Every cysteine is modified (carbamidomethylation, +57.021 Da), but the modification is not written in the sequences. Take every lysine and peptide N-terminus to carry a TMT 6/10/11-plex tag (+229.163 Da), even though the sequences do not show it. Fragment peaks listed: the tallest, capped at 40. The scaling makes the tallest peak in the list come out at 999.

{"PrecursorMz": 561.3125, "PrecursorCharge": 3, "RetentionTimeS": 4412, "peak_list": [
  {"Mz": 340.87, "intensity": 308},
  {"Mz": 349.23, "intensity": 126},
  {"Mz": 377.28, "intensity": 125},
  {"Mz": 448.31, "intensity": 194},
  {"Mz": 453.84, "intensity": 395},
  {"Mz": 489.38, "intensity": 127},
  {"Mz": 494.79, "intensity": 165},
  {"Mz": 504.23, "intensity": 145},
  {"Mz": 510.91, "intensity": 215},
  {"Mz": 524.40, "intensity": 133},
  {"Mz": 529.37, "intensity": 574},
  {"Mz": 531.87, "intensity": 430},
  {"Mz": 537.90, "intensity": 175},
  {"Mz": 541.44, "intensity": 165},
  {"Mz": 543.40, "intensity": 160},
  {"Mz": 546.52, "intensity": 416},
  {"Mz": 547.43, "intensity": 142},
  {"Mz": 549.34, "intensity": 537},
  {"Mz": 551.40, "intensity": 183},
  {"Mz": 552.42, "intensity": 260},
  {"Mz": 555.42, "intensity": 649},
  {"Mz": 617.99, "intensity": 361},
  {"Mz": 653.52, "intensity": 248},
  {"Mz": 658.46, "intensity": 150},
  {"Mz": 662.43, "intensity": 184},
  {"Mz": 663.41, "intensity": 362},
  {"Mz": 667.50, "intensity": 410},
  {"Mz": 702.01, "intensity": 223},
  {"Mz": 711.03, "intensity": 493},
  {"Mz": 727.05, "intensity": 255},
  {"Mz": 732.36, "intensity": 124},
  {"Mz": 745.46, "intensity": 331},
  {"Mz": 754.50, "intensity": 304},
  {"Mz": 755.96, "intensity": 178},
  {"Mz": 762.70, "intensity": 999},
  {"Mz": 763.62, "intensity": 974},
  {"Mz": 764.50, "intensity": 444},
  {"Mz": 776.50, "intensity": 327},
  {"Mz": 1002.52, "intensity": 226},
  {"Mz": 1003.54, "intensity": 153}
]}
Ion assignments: 349.23: y3, 448.31: y4, 549.34: y5, 662.43: y6, 776.50: y7, 1002.52: y9, 653.52: y11 2+, 377.28: b1, 524.40: b2, 340.87: b3 2+, 510.91: b6 2+, 617.99: b8 2+, 667.50: b9 2+, 711.03: b10 2+, 754.50: b11 2+, 663.41: b3-NH3, 658.46: b9-H2O 2+, 702.01: b10-H2O 2+, 745.46: b11-H2O 2+, 555.42: parent-H2O 3+, 1003.54: y9 iso1
Top candidate: FFRPENITVSSR
Confidence in the match: 99%
Could also be: -
Modifications: only the fixed ones | Elemental formula: C73[13C]4H121N20[15N]O21 | Mass error: +0.4 ppm | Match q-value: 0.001 | Protein: Trafficking protein particle complex subunit 8 (TRAPPC8, Q9Y2L5) | Precursor neutral mass: 1680.916 Da | Residues the ladder does not order: P4-E5

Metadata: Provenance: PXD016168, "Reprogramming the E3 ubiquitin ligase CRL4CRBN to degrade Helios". Derived from Homo sapiens. The sample: run type: fraction series; strain: Jurkat; material: cells; health: T-cell acute lymphoblastic leukemia cell line; time: 4 hours; tmt channels: vehicle (DMSO) x3, ALV1 1 µM, ALV2 1 µM; fraction: 9. The sample was digested using trypsin. Setup: Orbitrap Fusion Lumos, CID. Low-resolution MS/MS; allow 0.5 m/z on fragment masses.